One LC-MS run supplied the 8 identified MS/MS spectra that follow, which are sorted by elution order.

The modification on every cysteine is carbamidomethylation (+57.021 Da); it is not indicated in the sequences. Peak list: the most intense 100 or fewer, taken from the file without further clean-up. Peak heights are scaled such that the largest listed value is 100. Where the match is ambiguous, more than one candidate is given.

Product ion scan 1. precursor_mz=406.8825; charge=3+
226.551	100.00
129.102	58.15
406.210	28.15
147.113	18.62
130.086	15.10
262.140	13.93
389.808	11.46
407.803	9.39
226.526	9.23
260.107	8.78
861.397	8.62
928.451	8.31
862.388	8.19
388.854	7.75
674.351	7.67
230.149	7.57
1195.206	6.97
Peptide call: KTKPSTAQDDK
Estimated probability: 0.90
Alternative assignments: nothing close
Theoretical neutral mass: 1217.6252 Da
Assignments: 129.10 [y1-H2O], 130.09 [y1-NH3], 147.11 [y1], 230.15 [b2], 262.14 [y2], 861.40 [y8]

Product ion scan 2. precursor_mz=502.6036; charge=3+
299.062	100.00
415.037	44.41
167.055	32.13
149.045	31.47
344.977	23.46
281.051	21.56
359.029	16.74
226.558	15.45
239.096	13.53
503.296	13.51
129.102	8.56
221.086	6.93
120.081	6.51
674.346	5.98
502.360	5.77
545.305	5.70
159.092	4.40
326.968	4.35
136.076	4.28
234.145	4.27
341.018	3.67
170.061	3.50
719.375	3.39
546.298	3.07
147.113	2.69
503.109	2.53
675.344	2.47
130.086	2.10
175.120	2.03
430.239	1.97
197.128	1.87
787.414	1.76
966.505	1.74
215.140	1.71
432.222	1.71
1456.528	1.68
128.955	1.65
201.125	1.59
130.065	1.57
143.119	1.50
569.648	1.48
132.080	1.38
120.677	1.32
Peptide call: GVDKTAFIELQER
Estimated probability: 0.90
Alternative assignments: nothing close
Theoretical neutral mass: 1504.7886 Da
Assignments: 120.08 [imm(F)], 129.10 [a2], 175.12 [y1], 432.22 [y3], 545.31 [y4], 674.35 [y5], 675.34 [y5 iso1], 719.38 [b7]

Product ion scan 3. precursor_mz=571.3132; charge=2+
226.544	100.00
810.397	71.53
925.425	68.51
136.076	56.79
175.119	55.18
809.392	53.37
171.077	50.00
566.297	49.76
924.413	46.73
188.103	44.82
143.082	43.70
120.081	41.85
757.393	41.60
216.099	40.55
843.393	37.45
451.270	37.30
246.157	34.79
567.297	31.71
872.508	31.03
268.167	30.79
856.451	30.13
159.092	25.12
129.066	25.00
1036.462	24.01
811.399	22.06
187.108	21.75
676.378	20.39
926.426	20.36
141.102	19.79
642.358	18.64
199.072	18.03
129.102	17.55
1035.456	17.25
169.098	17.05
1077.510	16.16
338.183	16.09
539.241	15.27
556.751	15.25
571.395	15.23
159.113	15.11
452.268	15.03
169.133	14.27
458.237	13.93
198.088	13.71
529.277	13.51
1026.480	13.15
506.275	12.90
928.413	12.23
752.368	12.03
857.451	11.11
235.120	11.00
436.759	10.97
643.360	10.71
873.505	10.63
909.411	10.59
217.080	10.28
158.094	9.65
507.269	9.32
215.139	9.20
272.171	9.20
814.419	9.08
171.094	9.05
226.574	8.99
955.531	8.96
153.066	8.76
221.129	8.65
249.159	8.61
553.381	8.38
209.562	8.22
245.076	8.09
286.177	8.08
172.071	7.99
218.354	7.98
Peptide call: VSVVDLAPDAR
Estimated probability: 0.99
Alternative assignments: nothing close
Theoretical neutral mass: 1140.6139 Da
Assignments: 158.09 [y1-NH3], 159.11 [a2], 169.10 [b2-H2O], 175.12 [y1], 187.11 [b2], 246.16 [y2], 268.17 [b3-H2O], 286.18 [b3], 458.24 [y4], 529.28 [y5], 642.36 [y6], 643.36 [y6 iso1], 757.39 [y7], 856.45 [y8], 857.45 [y8 iso1], 955.53 [y9]

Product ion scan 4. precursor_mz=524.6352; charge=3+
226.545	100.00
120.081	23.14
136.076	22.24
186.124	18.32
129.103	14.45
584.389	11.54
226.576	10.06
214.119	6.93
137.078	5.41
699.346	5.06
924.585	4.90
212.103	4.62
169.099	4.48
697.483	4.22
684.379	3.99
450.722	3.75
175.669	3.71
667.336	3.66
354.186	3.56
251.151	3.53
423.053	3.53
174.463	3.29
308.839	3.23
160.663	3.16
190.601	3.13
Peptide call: NVYAEAGGILPALRK
Estimated probability: 0.90
Alternative assignments: nothing close
Theoretical neutral mass: 1570.8831 Da
Assignments: 129.10 [y1-H2O], 136.08 [imm(Y)], 137.08 [imm(Y) iso1], 186.12 [a2], 214.12 [b2], 584.39 [y5], 697.48 [y6], 924.59 [y9]

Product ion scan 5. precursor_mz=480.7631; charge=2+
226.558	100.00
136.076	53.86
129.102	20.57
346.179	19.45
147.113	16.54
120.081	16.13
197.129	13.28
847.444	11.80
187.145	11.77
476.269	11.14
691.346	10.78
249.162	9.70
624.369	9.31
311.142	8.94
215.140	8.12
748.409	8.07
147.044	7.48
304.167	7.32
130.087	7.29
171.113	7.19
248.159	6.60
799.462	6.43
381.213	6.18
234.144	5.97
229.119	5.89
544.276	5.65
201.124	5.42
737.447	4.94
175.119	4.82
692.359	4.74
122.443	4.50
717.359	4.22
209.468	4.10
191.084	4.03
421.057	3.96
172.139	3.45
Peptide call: LGVFYFSK
Estimated probability: 0.99
Alternative assignments: nothing close
Theoretical neutral mass: 959.5117 Da
Assignments: 120.08 [imm(F)], 129.10 [y1-H2O], 130.09 [y1-NH3], 136.08 [imm(Y)], 147.11 [y1], 171.11 [b2], 234.14 [y2], 304.17 [internal GVF], 346.18 [y5(2+)], 381.21 [y3], 544.28 [y4], 691.35 [y5]

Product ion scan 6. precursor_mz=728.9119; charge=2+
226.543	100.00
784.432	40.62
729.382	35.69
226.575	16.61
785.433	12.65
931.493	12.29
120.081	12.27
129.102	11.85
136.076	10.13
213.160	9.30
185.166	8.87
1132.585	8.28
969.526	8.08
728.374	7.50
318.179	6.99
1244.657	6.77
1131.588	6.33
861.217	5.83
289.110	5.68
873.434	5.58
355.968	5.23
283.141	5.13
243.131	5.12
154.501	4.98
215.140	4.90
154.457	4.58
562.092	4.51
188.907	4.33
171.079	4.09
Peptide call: VIIEAFPGPGTLSR
Estimated probability: 0.90
Alternative assignments: nothing close
Theoretical neutral mass: 1455.8086 Da
Assignments: 120.08 [imm(F)], 185.17 [a2], 213.16 [b2], 784.43 [y8], 785.43 [y8 iso1], 931.49 [y9], 1131.59 [y11], 1132.59 [y11 iso1], 1244.66 [y12]

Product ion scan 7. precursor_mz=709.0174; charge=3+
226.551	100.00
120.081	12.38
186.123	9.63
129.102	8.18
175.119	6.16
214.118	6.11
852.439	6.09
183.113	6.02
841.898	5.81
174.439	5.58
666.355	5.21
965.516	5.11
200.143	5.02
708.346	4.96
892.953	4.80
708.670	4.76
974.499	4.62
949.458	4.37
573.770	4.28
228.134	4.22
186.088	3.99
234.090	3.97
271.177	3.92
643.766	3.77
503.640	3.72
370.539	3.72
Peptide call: QVNTSEGPFAELWKEYAR
Estimated probability: 0.90
Alternative assignments: nothing close
Theoretical neutral mass: 2124.0276 Da
Assignments: 120.08 [imm(F)], 175.12 [y1], 200.14 [a2], 228.13 [b2], 666.36 [y5], 852.44 [y6], 949.46 [y16(2+)], 965.52 [y7]

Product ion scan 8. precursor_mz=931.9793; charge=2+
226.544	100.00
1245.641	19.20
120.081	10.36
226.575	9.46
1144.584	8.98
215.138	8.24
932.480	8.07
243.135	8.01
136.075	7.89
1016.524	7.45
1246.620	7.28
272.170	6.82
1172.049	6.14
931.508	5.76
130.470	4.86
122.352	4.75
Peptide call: ELFDITQTIDTSGAVPR
Estimated probability: 0.90
Alternative assignments: nothing close
Theoretical neutral mass: 1861.9422 Da
Assignments: 120.08 [imm(F)], 215.14 [a2], 243.14 [b2], 272.17 [y2], 1016.52 [y10], 1144.58 [y11], 1245.64 [y12]

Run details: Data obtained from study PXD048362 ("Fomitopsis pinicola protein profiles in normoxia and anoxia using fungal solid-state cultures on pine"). Sample from Fomitopsis pinicola. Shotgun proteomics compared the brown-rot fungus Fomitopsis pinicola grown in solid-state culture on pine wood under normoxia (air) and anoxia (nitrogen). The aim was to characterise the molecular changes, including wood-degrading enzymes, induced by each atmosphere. The protease used was trypsin. For these measurements the instrument was Orbitrap Exploris 480.